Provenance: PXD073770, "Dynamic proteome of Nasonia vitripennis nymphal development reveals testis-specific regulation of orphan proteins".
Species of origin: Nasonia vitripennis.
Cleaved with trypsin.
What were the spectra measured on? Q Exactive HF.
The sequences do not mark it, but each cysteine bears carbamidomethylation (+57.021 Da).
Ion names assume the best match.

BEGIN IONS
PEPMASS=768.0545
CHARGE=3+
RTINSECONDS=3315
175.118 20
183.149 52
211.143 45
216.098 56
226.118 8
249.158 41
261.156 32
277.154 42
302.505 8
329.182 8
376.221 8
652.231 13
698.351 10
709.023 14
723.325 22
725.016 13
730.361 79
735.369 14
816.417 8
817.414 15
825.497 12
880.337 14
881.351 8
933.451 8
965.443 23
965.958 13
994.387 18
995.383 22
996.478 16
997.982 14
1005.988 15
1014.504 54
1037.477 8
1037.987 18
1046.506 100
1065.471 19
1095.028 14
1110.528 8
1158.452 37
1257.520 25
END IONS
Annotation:
  183.15 a2
  211.14 b2
  261.16 y2
  723.33 y6
  730.36 y19^3+
  735.37 b7
  933.45 y8-NH3
  997.98 y17^2+
  1014.50 y18-CH4SO^2+
  1037.99 y18-NH3^2+
  1046.51 y18^2+
  1065.47 y9
  1095.03 y19^2+
Leading candidate: IPPGNQQLFNKDNLLM[Oxidation]SDNK, 0.90
Molecular formula: C99H160N28O33S
Intensity explained: 49%
Bond coverage: 7 of 19
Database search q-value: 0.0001
Protein match: Elongin-B (A0A7M7G4Q0)
Location: 37-56
Taxon: Nasonia vitripennis